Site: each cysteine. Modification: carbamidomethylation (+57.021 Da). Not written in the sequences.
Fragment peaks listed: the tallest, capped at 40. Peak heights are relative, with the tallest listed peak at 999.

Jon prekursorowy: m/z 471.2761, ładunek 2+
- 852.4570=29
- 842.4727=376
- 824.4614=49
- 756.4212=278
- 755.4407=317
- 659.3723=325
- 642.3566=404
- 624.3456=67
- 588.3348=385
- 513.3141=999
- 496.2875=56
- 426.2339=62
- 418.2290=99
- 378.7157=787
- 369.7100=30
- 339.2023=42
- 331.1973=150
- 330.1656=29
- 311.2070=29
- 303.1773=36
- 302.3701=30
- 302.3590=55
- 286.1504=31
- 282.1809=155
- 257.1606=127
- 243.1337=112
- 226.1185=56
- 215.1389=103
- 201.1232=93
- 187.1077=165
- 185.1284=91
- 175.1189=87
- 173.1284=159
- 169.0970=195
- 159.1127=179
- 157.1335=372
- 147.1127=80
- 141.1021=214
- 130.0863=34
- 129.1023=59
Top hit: VSIEPIQR
Confidence: firm
PTMs: none; Calculated monoisotopic mass: 940.5342 Da; Precursor mass error: +3.7 ppm; Intensity explained: 55%; Bonds covered: 6 of 7; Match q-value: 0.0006; Protein's organism: Legionella pneumophila; Neutral mass: 940.538 Da; Residues whose order the peaks leave open: P5-I6
Peak labels:
- 852.4570=29 (none)
- 842.4727=376 (y7)
- 824.4614=49 (y7-H2O)
- 756.4212=278 (none)
- 755.4407=317 (y6)
- 659.3723=325 (none)
- 642.3566=404 (y5)
- 624.3456=67 (y5-H2O)
- 588.3348=385 (none)
- 513.3141=999 (y4)
- 496.2875=56 (y4-NH3)
- 426.2339=62 (none)
- 418.2290=99 (none)
- 378.7157=787 (none)
- 369.7100=30 (y6-NH3 2+)
- 339.2023=42 (int PIQ)
- 331.1973=150 (none)
- 330.1656=29 (int SIE)
- 311.2070=29 (none)
- 303.1773=36 (y2)
- 302.3701=30 (none)
- 302.3590=55 (none)
- 286.1504=31 (y2-NH3)
- 282.1809=155 (b3-H2O)
- 257.1606=127 (y4 2+)
- 243.1337=112 (int IE)
- 226.1185=56 (none)
- 215.1389=103 (int IE-CO)
- 201.1232=93 (int SI)
- 187.1077=165 (b2)
- 185.1284=91 (none)
- 175.1189=87 (y1)
- 173.1284=159 (int SI-CO)
- 169.0970=195 (b2-H2O)
- 159.1127=179 (a2)
- 157.1335=372 (none)
- 147.1127=80 (none)
- 141.1021=214 (none)
- 130.0863=34 (none)
- 129.1023=59 (none)

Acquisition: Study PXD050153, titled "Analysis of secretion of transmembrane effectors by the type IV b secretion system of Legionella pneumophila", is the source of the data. The sample analysed here came from Legionella pneumophila. The peptides result from digestion with trypsin. Spectra were recorded on Q Exactive using HCD fragmentation.